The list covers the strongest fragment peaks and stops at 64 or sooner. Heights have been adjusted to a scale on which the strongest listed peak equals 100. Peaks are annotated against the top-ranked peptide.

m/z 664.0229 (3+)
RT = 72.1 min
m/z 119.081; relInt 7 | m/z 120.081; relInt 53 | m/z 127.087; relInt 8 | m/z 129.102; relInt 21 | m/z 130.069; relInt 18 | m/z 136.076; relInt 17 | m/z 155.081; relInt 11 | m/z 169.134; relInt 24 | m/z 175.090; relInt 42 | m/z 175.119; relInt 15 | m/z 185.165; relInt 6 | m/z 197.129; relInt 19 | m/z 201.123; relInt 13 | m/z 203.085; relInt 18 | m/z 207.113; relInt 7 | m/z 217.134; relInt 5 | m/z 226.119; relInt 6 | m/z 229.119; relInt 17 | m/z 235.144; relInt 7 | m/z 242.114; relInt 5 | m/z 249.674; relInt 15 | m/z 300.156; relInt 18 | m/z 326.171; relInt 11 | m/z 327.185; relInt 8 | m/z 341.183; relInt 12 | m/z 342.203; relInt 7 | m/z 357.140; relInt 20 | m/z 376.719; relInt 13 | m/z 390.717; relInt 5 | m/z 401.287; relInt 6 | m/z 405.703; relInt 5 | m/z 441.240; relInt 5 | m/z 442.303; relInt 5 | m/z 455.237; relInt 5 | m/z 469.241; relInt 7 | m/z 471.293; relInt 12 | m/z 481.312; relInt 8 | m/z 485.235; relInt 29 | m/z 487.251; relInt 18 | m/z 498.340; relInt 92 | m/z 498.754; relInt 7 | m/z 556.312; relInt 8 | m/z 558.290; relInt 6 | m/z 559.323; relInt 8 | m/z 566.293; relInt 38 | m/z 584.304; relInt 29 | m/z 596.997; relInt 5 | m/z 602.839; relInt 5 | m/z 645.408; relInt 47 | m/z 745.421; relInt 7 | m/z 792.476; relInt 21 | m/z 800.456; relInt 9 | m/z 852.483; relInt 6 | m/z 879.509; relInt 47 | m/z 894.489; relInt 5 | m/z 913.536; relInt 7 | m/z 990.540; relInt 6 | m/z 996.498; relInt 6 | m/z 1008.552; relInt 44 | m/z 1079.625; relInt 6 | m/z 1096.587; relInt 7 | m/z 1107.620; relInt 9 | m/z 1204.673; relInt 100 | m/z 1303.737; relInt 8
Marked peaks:
- 120.081: imm. F
- 127.087: int PG-28
- 155.081: int PG
- 169.134: int VP-28
- 175.090: a2
- 175.119: y1
- 197.129: int VP
- 203.085: b2
- 226.119: int APG
- 242.114: int PGS
- 249.674: y4(2+)
- 326.171: int PVE
- 357.140: int PGSD
- 401.287: y3
- 481.312: y4-17
- 485.235: int PGSDK
- 498.340: y4
- 584.304: int PGSDKV
- 602.839: y10(2+)
- 645.408: y5
- 792.476: y6
- 879.509: y7
- 894.489: y16(2+)
- 990.540: y8-18
- 1008.552: y8
- 1107.620: y9
- 1204.673: y10
- 1303.737: y11
Sequence: MAPGSDKVPVESFFPLLR
Certainty: 99%
Competing matches: none in contention
Modifications: none
Formula: C92H144N22O25S
Bond coverage: 11 of 17
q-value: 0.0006
Order taken from the database: M1-A2, P3-K7
Likely interfering peptide: DLALISELPNIK (2+), giving b2 229.119, b3 300.156, y4 471.293, y7 800.456, y8 913.536

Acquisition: The peptides result from digestion with trypsin. Recorded with HCD fragmentation (instrument: Orbitrap Exploris 480).